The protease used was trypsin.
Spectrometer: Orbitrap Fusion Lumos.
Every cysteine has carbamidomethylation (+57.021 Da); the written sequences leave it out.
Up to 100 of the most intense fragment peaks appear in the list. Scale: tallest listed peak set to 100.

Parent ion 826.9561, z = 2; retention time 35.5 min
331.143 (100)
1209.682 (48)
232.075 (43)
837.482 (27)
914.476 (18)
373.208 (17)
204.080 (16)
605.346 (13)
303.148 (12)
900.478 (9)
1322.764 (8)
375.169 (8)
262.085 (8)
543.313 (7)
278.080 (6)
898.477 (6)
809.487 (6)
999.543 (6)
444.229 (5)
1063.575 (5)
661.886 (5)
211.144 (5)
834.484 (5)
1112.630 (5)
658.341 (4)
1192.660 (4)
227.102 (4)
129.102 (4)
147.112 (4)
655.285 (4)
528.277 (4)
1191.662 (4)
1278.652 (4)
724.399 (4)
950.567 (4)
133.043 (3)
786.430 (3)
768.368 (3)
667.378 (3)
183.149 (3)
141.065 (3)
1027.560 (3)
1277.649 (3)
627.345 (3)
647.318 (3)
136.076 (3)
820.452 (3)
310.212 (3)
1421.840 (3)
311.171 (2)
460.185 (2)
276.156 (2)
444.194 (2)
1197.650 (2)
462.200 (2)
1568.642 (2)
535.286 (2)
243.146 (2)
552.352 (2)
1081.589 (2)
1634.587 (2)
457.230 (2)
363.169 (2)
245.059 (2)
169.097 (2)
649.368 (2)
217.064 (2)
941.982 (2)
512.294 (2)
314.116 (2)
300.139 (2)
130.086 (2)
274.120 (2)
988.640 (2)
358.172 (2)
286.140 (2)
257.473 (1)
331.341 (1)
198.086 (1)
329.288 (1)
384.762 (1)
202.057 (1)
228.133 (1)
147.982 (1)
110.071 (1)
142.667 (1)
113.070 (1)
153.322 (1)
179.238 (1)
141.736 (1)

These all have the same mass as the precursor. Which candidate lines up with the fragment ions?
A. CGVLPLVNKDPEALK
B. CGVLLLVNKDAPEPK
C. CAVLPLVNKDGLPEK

Answer C: CAVLPLVNKDGLPEK. Number of matched b and y ions: 2 for A, 4 for B and 17 for C.

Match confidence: almost certain
Explained peaks:
y1-H2O 129.102
y1-NH3 130.086
a1 133.043
y1 147.112
int(LP-CO) 183.149
a2 204.080
int(LP) 211.144
int(PE) 227.102
b2 232.075
int(NK) 243.146
y2 276.156
int(DGL) 286.140
a3 303.148
int(VLP) 310.212
b3 331.143
int(NKD) 358.172
y3 373.208
b4 444.229
y5 543.313
int(PLVNK) 552.352
y11^2 605.346
y6 658.341
y12^2 661.886
int(PLVNKD) 667.378
y7 786.430
y8 900.478
y9 999.543
y10 1112.630
y11-H2O 1191.662
y11-NH3 1192.660
y11 1209.682
y12 1322.764
y13 1421.840